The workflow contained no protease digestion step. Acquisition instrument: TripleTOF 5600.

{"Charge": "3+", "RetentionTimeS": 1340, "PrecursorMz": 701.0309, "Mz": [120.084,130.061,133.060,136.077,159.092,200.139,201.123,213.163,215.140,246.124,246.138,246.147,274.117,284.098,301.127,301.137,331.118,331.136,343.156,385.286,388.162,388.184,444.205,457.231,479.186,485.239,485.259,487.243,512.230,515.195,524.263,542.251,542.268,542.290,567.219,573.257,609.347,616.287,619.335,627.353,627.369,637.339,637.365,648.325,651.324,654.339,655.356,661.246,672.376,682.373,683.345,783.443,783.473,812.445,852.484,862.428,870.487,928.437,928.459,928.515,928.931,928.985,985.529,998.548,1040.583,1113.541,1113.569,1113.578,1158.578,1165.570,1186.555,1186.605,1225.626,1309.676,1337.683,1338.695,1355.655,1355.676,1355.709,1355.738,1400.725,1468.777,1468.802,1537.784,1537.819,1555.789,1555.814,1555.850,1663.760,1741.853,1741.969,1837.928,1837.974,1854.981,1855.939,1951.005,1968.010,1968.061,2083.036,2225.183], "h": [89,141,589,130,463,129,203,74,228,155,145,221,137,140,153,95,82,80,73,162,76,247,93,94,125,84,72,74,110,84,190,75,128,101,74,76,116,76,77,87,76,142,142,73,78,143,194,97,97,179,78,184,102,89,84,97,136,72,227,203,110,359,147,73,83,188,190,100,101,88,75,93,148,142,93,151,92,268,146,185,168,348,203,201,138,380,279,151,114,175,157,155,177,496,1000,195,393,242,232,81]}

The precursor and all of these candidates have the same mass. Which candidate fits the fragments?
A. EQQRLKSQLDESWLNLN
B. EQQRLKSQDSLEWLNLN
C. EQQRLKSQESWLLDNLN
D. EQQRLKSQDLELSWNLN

D
b and y ions matched to peaks: 11 for A, 11 for B, 10 for C and 14 for D.

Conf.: secure
Peak labels: 133.060 [y1+], 246.147 [y2+], 542.268 [b4+], 655.356 [b5+], 783.443 [b6+], 870.487 [b7+], 998.548 [b8+], 1113.569 [b9+], 1355.676 [b11+], 1468.777 [b12+], 1555.814 [b13+], 1741.853 [b14+], 1855.939 [b15+], 928.459 [b15++], 343.156 [y3-NH3+], 524.263 [b4-H2O+], 637.339 [b5-H2O+], 852.484 [b7-H2O+], 1337.683 [b11-H2O+], 1537.784 [b13-H2O+], 862.428 [b14-H2O++], 1837.928 [b15-H2O+], 1951.005 [b16-H2O+], 388.162 [int SWN], 159.092 [immonium W], 1338.695 [b11-H2O+ M+1]